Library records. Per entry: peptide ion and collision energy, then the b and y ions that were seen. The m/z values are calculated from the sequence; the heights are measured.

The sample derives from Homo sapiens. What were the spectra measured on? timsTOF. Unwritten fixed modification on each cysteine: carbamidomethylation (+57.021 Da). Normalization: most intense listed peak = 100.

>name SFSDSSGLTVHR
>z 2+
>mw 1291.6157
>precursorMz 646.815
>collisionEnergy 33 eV
# m/e	INTENSITY	Ion
235.108	100	b2
625.378	77	y5
856.464	98	y8
971.490	49	y9
1058.522	34	y10

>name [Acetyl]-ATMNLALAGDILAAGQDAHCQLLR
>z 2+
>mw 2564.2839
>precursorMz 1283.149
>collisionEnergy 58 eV
# m/e	INTENSITY	Ion
288.203	100	y2
460.186	34	b4
529.346	72	y4
573.270	43	b5
644.307	68	b6
757.391	40	b7
828.428	60	b8
1000.477	88	b10
1197.579	78	y10
1268.616	30	y11
1297.682	30	b13

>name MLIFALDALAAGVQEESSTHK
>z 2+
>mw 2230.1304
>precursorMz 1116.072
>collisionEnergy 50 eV
# m/e	INTENSITY	Ion
358.216	43	b3
472.251	89	y4
505.284	96	b4
576.321	84	b5
688.326	100	y6
689.405	40	b6
875.470	50	b8
988.554	84	b9
1059.591	84	b10
1101.517	52	y10
1130.628	75	b11
1172.554	61	y11
1243.591	44	y12
1356.675	58	y13

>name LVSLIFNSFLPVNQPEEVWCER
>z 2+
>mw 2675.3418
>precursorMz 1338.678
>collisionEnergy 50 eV
# m/e	INTENSITY	Ion
413.276	65	b4
464.192	100	y3
526.360	47	b5
650.271	26	y4
673.428	58	b6
749.340	34	y5
787.471	38	b7
878.383	32	y6
1021.572	46	b9
1104.478	58	y8
1134.656	29	b10
1330.777	24	b12
1346.579	50	y10
1542.701	28	y12
1655.785	34	y13

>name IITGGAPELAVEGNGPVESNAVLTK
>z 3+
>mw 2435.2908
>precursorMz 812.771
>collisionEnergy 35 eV
# m/e	INTENSITY	Ion
227.175	27	b2
248.160	51	y2
361.245	74	y3
385.245	37	b4
460.313	34	y4
513.303	42	b6
529.298	100	y10^2+
531.350	23	y5
557.809	35	y11^2+
610.356	26	b7
614.830	26	y12^2+
643.341	42	y13^2+
645.393	33	y6
707.862	24	y14^2+
732.425	59	y7
739.398	15	b8
757.396	36	y15^2+
792.915	10	y16^2+
852.483	45	b9
861.468	11	y8
913.978	31	y18^2+
923.520	18	b10
960.536	25	y9
962.505	15	y19^2+
1022.588	28	b11
1026.534	16	y21^2+
1055.045	27	y22^2+
1057.589	53	y10
1105.569	37	y23^2+
1114.610	34	y11
1151.631	12	b12
1208.652	10	b13
1228.653	14	y12
1285.675	18	y13
1322.695	47	b14
1379.717	27	b15
1414.717	22	y14
1575.838	15	b17

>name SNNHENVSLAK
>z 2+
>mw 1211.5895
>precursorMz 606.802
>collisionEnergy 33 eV
# m/e	INTENSITY	Ion
218.150	55	y2
316.125	85	b3
331.234	100	y3
418.266	97	y4
453.184	68	b4
517.334	21	y5
582.227	68	b5
631.377	61	y6
696.270	22	b6
760.420	45	y7
795.338	40	b7
882.370	49	b8
897.479	48	y8
995.454	64	b9
1011.522	24	y9
1066.491	57	b10

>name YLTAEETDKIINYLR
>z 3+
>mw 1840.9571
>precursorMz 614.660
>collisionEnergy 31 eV
# m/e	INTENSITY	Ion
277.155	40	b2
378.202	35	b3
451.266	31	y3
460.290	48	y7^2+
565.309	39	y4
568.327	49	y9^2+
632.848	24	y10^2+
678.393	98	y5
697.370	40	y11^2+
732.888	70	y12^2+
783.412	100	y13^2+
791.477	18	y6
839.954	38	y14^2+
919.572	37	y7
923.399	11	b8
1034.599	14	y8
1135.647	28	y9
1391.705	14	b12
1393.732	18	y11

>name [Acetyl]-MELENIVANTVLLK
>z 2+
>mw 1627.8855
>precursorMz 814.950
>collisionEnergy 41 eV
# m/e	INTENSITY	Ion
260.197	16	y2
303.101	49	b2
373.281	13	y3
416.185	89	b3
472.349	14	y4
545.228	55	b4
573.397	22	y5
659.271	56	b5
687.440	17	y6
758.477	100	y7
772.355	75	b6
857.545	64	y8
871.423	18	b7
942.460	23	b8
970.630	40	y9
1084.672	13	y10
1157.551	34	b10
1213.715	21	y11
1326.799	29	y12

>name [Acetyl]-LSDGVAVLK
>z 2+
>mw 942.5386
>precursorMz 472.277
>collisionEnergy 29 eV
# m/e	INTENSITY	Ion
243.134	66	b2
260.197	53	y2
359.265	61	y3
415.182	63	b4
430.302	38	y4
514.251	36	b5
529.371	34	y5
585.288	54	b6
586.392	62	y6
684.356	45	b7
701.419	100	y7
788.451	66	y8

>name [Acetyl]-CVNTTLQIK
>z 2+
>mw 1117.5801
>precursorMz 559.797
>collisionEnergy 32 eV
# m/e	INTENSITY	Ion
260.197	33	y2
302.117	21	b2
388.255	33	y3
416.160	54	b3
501.340	18	y4
517.208	11	b4
602.387	29	y5
618.255	14	b5
703.435	97	y6
731.339	14	b6
817.478	100	y7
916.546	23	y8

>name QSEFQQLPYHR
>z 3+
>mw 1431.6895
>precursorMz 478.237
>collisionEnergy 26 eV
# m/e	INTENSITY	Ion
286.651	26	y4^2+
312.178	10	y2
471.251	12	y7^2+
475.241	10	y3
492.209	18	b4
544.785	20	y8^2+
572.294	100	y4
620.267	15	b5
652.823	15	y10^2+
685.378	9	y5
748.326	6	b6
813.437	14	y6
941.495	15	y7

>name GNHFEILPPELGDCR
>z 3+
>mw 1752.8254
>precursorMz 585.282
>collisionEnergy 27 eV
# m/e	INTENSITY	Ion
309.131	29	b3
310.645	21	y5^2+
335.150	8	y2
423.692	30	y7^2+
450.177	13	y3
454.735	25	b8^2+
472.219	100	y8^2+
503.261	11	b9^2+
507.198	14	y4
585.242	15	b5
620.282	16	y5
698.326	35	b6
749.325	13	y6
811.410	33	b7
846.377	31	y7
908.462	31	b8
943.430	17	y8
1134.558	14	b10